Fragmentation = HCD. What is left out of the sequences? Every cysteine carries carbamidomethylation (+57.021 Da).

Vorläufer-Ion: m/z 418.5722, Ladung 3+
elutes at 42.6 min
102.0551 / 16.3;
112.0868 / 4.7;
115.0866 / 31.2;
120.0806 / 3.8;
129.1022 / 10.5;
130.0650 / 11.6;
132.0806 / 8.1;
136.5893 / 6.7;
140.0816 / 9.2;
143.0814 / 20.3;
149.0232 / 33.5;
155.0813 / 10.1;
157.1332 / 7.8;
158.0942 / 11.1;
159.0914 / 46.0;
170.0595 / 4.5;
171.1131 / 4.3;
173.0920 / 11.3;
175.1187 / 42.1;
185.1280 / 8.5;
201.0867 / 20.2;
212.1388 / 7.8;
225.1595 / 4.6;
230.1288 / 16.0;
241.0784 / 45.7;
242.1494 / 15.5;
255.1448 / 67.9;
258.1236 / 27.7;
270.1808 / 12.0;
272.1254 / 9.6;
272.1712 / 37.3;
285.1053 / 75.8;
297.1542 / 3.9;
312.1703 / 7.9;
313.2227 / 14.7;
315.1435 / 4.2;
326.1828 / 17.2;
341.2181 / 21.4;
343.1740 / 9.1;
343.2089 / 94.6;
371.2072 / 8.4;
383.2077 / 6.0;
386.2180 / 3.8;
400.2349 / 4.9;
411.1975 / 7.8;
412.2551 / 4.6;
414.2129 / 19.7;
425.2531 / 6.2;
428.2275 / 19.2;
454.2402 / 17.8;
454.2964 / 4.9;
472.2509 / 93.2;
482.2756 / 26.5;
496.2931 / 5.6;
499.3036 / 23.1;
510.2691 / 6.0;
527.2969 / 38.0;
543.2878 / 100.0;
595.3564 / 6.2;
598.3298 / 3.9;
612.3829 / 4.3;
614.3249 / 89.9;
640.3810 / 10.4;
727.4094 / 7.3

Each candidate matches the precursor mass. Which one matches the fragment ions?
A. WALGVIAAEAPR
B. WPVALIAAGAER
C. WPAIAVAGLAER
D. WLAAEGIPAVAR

Best fit: A

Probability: 0.99
Fragment matches: y5 = 543.2878; y3 = 343.2089; y4 = 472.2509; y6 = 614.3249; y2-NH3 = 255.1448; imm(W) = 159.0914; y1 = 175.1187; b5 = 527.2969; y2 = 272.1712; internal-AA-CO = 115.0866; b2 = 258.1236; a5 = 499.3036; internal-ALGV = 341.2181; internal-AA = 143.0814; internal-AE = 201.0867; b4 = 428.2275; y4-H2O = 454.2402; y3-NH3 = 326.1828; imm(E) = 102.0551; a2 = 230.1288; internal-ALG = 242.1494; internal-LGV = 270.1808; internal-AE-CO = 173.0920; y1-NH3 = 158.0942; b6 = 640.3810; internal-AAE = 272.1254; internal-AL = 185.1280; b3 = 371.2072; internal-AL-CO = 157.1332; y7 = 727.4094; y2++ = 136.5893; a4 = 400.2349; imm(R-NH3) = 112.0868; a6 = 612.3829; internal-LG = 171.1131